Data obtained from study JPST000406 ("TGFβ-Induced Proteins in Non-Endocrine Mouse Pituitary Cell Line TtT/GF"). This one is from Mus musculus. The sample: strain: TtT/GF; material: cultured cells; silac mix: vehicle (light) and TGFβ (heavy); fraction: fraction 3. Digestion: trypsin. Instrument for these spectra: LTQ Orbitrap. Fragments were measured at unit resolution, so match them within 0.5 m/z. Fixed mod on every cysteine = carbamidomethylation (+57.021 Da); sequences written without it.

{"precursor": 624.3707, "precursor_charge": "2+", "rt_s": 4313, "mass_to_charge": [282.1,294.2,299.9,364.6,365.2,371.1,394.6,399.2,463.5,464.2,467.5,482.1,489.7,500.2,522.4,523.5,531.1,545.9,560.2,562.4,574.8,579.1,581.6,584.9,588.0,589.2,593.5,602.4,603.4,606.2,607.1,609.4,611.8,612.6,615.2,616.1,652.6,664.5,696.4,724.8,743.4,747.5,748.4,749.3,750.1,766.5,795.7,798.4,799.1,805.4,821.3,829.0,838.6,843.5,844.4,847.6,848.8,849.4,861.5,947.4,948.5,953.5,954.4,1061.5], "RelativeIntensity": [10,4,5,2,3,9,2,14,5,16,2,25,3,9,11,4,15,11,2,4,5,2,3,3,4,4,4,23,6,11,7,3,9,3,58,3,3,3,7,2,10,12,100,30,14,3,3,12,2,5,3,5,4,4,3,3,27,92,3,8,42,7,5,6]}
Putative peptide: VSIVTPEDILR(+6)
Posterior probability: 99%
Alternatives: none
Mods: a heavy SILAC label on R11
Precursor mass error: +3.2 ppm
Share of listed intensity explained: 56%
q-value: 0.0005
Protein: Ubiquitin carboxyl-terminal hydrolase 14 (Usp14, Q9JMA1)
Protein positions: 454-464
Neutral mass: 1246.727 Da
Residues whose order the peaks leave open: P6-I9, L10-R11
Labelled peaks: 294.2 [y2]; 748.4 [y6]; 849.4 [y7]; 948.5 [y8]; 1061.5 [y9]; 531.1 [y9(2+)]; 574.8 [y10(2+)]; 399.2 [b4]; 500.2 [b5]; 282.1 [b3-H2O]; 371.1 [a4]; 522.4 [y4 or y9-H2O(2+)]; 615.2 [precursor-H2O(2+)]; 749.3 [y6 13C]